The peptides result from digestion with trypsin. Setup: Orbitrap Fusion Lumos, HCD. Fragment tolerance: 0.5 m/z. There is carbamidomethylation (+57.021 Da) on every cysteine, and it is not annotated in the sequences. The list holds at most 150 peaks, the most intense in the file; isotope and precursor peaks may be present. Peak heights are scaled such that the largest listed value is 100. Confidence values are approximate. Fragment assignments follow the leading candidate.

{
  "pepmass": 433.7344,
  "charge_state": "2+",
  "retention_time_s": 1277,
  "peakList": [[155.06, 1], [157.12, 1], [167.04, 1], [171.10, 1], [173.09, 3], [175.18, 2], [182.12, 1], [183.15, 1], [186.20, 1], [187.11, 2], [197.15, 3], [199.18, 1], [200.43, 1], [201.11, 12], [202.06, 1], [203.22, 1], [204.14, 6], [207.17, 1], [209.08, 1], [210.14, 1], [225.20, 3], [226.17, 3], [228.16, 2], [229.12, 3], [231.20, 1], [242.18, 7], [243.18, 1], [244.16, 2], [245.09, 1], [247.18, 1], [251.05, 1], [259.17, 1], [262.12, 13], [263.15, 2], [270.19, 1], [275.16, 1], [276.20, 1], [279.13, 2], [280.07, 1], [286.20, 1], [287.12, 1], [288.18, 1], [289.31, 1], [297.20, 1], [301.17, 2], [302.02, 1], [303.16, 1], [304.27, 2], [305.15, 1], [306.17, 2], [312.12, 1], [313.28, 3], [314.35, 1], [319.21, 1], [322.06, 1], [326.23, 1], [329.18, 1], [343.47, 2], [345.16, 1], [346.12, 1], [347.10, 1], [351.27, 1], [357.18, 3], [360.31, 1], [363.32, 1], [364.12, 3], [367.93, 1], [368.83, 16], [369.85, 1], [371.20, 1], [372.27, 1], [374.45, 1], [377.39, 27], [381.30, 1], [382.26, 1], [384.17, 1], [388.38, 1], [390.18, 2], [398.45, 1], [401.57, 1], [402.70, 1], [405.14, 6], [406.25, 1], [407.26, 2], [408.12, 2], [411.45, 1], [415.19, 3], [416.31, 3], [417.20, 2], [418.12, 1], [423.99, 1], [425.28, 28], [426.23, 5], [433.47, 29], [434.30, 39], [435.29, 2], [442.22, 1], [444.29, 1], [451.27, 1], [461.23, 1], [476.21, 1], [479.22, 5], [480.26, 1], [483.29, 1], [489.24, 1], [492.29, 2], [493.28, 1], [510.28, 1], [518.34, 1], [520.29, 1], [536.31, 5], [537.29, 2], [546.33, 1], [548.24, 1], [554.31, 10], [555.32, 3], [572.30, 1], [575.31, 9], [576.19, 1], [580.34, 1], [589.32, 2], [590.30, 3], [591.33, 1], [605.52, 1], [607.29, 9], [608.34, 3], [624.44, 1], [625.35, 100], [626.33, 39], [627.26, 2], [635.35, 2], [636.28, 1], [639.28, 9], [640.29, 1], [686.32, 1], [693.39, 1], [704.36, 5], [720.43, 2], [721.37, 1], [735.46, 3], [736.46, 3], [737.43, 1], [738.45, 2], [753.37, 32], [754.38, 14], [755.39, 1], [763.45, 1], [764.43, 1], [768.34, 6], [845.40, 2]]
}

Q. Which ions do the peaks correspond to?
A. y2+ +DK (262.12); y4+ +EY (554.31); y5+ +A (625.35); y6+ +K (753.37); y6++ (377.39); b2+ +LK (242.18); b3+ +A (313.28); b6+ +EYD (720.43); y2-H2O+ (244.16); y3-NH3+ (408.12); y4-H2O+ (536.31); y5-H2O+ (607.29); y6-H2O+ (735.46); b2-NH3+ (225.20); y4+ isotope (555.32); y5+ isotope (626.33); b6+ isotope (721.37); y6+ isotope (754.38)

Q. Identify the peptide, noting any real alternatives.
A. LKAEYDK
Confidence in the match: secure

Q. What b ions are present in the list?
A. b2, b3 and b6.

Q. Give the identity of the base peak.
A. Peak at m/z 625.35, assigned y5+: the last 5 residues (AEYDK), charge 1+.

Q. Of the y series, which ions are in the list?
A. y2, y4, y5 and y6.

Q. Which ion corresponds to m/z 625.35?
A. That peak, m/z 625.35, is y5+: the last 5 residues (AEYDK), charge 1+.